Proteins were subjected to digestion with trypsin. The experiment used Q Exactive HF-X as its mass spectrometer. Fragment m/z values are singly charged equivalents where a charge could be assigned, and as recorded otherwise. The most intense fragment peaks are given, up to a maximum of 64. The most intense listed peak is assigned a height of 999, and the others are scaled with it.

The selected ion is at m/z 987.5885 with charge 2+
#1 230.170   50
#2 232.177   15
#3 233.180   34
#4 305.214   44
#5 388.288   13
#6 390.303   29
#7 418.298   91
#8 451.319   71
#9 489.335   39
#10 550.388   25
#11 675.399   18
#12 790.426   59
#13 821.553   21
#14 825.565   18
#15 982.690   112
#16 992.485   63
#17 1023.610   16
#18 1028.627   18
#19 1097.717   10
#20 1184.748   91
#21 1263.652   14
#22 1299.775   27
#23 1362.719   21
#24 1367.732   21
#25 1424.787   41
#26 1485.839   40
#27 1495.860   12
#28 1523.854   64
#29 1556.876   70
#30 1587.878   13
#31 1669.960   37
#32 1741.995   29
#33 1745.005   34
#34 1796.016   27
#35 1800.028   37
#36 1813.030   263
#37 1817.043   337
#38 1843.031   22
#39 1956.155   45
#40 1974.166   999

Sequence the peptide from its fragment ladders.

Precursor m/z = 987.5885, charge = 2+, neutral mass = 1973.162 Da.

y series, read from the C-terminus, starting from water plus a proton (19.018):
y1 451.319: +432.301 = K(+304.21)
y2 550.388: +99.069 = V
y3 982.690: +432.302 = K(+304.21)
y4 1097.717: +115.027 = D
y5 1184.748: +87.031 = S
y6 1299.775: +115.027 = D
y 1485.839: +186.064 = a mass that would fit W, or A + D, or E + G
y 1556.876: +71.037 = A
Difference between MH+ and the last y ion: 417.29 = L/I with the terminal +304.21

b series, N-terminal end first, starting from the mass of a proton (1.007):
b1 418.298: +417.291 = L/I with the terminal +304.21
b2 489.335: +71.037 = A
b 675.399: +186.064 = a mass that would fit W, or A + D, or E + G
b 790.426: +115.027 = D
b 992.485: +202.059 = a mass that would fit A + M, or D + S
b 1424.787: +432.302 = K(+304.21)
b 1523.854: +99.067 = V
Final b -> MH+ less water: 432.31 = K(+304.21)

The steps fix [+304.2071]-LA<gap 186.064>DSDK[+304.2071]VK[+304.2071], where a mass stands for residues that they leave open. Any L could be I.

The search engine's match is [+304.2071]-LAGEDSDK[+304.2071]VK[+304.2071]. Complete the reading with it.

186.064 = GE (calculated 186.064)
Calculated mass 1973.161 Da; observed 1973.162 Da.

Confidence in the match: very high
What each peak is:
ion	m/z
whole tag	305.21
a1	390.30
b1	418.30
y1	451.32
b2	489.34
y2	550.39
b4	675.40
b5	790.43
y3	982.69
b7	992.49
y4	1097.72
y5	1184.75
y6	1299.78
b8	1424.79
y8	1485.84
a9	1495.86
b9	1523.85
y9	1556.88
p	1974.17